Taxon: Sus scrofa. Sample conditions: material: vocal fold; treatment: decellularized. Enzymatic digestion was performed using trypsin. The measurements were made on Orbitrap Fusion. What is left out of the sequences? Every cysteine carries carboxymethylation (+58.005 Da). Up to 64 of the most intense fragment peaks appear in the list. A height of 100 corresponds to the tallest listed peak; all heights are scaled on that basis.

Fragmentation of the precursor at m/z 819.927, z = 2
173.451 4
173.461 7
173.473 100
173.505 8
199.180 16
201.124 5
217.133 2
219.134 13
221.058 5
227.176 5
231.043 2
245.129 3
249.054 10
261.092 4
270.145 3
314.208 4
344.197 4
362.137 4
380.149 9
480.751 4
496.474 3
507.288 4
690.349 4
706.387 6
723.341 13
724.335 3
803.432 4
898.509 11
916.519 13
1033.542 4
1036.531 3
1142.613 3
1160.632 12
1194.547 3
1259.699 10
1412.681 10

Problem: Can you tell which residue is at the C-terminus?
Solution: L/I, leucine or isoleucine.

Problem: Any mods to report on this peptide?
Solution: Modifications to report: none.

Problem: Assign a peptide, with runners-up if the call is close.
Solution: LISCLKSLPFVCSI, 0.99

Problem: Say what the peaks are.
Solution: a2 at 199.18, y2 at 219.13, b8 at 916.52, y6 at 723.34, b10 at 1160.63, b8-H2O at 898.51, internal SC at 249.05, y12 at 1412.68, b11 at 1259.70, y3 at 380.15, b2 at 227.18, y2-H2O at 201.12, internal SC-CO at 221.06, internal VC at 261.09, b9^2+ at 507.29, y3-H2O at 362.14, internal PFV at 344.20, y9-H2O at 1033.54, b7 at 803.43, b3 at 314.21, internal PF at 245.13, internal SC-H2O at 231.04, internal PF-CO at 217.13

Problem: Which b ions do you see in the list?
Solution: b2, b3, b7, b8, b9, b10 and b11.